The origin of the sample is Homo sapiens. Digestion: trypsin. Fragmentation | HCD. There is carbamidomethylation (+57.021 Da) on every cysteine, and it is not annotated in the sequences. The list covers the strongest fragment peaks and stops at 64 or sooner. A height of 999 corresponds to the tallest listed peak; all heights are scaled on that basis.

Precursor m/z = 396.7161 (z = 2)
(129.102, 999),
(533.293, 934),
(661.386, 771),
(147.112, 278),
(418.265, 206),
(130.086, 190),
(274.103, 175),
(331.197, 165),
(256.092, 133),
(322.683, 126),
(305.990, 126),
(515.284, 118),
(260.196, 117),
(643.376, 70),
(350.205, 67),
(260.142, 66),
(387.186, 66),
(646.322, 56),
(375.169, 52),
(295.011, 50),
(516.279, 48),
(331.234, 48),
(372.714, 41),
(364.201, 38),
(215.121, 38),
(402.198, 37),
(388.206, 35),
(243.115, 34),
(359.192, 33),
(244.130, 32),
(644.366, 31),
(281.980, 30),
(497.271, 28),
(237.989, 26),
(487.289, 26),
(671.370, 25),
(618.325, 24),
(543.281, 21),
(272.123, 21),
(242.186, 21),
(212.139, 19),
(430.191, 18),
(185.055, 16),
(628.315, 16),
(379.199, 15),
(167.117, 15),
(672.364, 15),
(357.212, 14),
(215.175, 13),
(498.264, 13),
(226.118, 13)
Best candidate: MKDSALK (prob. 99%)
PTMs: none
Calculated monoisotopic mass: 791.4211 Da
Mass error: -4.4 ppm
Share of listed intensity explained: 86%
Bonds covered: 6 of 6
Species: Homo sapiens
Observed mass: 791.418 Da
Stretches of unproven order: none
Fragment annotation: 129.102 y1-H2O | 130.086 y1-NH3 | 147.112 y1 | 242.186 y2-H2O | 243.115 b2-NH3 | 244.130 int KD | 256.092 int DSA-H2O | 260.142 b2 | 260.196 y2 | 274.103 int DSA | 322.683 y6-NH3²⁺ | 331.197 y6²⁺ | 331.234 y3 | 375.169 b3 | 387.186 int DSAL | 388.206 precursor-NH3²⁺ | 402.198 int KDSA | 418.265 y4 | 515.284 y5-H2O | 533.293 y5 | 618.325 a6 | 628.315 b6-H2O | 643.376 y6-H2O | 644.366 y6-NH3 | 646.322 b6 | 661.386 y6